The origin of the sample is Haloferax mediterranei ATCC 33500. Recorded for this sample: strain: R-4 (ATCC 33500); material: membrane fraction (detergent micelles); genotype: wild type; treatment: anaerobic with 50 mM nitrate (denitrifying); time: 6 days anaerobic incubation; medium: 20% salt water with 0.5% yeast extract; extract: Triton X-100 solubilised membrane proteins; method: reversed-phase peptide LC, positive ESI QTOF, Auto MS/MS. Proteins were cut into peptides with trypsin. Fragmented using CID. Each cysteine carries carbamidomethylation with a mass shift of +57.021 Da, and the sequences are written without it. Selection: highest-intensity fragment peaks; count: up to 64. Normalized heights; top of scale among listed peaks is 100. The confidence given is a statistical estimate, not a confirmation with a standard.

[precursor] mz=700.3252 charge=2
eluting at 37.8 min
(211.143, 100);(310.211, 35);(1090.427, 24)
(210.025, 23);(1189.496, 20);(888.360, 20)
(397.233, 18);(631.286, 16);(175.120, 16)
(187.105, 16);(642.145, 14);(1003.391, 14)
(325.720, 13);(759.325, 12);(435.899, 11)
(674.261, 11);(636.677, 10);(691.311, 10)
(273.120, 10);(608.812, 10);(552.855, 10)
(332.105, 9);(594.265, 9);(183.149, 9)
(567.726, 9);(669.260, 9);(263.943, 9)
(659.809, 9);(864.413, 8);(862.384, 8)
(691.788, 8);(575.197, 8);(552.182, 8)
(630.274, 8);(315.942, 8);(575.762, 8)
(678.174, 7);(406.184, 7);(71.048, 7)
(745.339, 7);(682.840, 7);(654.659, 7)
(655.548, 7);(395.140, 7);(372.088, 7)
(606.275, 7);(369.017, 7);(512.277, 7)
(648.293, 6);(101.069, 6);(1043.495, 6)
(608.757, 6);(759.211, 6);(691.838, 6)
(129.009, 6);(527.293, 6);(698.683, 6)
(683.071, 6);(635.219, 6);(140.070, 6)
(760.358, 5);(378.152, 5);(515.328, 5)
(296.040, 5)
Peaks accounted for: y1 175.12, y5 630.27, y6 759.33, y7 888.36, y8 1003.39, y9 1090.43, y10 1189.50, b2 211.14, b3 310.21, b5 512.28, y2-17 273.12, a2 183.15, precursor-18(2+) 691.31, internal-SDE 332.11
Candidate peptides:
1) [+26.0157]-LAVSDEENPEDR (very likely, 85%)
2) other (long shot, 15%)
Calculated mass: 1398.6263 Da
Precursor error: +6.8 ppm
Share of listed intensity explained: 41%
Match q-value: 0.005
Organism: Haloferax mediterranei
Precursor neutral mass: 1398.636 Da
Stretches of unproven order: L1-A2, N8-D11